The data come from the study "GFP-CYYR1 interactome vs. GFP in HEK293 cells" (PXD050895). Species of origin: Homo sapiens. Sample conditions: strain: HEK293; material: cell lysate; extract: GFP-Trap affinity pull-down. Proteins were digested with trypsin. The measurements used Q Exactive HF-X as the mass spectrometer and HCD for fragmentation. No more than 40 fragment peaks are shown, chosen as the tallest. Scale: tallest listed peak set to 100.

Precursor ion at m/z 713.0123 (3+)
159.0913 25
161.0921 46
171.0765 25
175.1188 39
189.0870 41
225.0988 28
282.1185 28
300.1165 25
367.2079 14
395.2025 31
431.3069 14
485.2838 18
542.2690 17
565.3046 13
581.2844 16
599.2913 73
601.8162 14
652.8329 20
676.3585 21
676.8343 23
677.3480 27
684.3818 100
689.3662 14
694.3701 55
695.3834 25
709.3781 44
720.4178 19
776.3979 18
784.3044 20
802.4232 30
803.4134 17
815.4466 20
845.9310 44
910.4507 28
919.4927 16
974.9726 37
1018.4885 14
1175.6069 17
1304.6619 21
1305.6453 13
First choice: TSEESWIEQQMLEDKKR, 0.99
PTMs: none
Formula: C90H145N25O33S
Error: -0.3 ppm
Share of listed intensity explained: 44%
Backbone bonds with an ion: 11 of 16
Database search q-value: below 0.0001
Source protein: OTU domain-containing protein 5 (OTUD5, Q96G74)
Protein positions: 371-387
Organism: Homo sapiens
Peak labels: 159.09 is imm W | 161.09 is a(2) | 171.08 is b(2)-H2O | 175.12 is y(1) | 189.09 is b(2) | 300.12 is b(3)-H2O | 431.31 is y(3) | 652.83 is y(10)^2 | 709.38 is y(11)^2 | 802.42 is y(12)^2 | 845.93 is y(13)^2 | 910.45 is y(14)^2 | 919.49 is y(7) | 974.97 is y(15)^2 | 1018.49 is y(16)^2 | 1175.61 is y(9) | 1304.66 is y(10)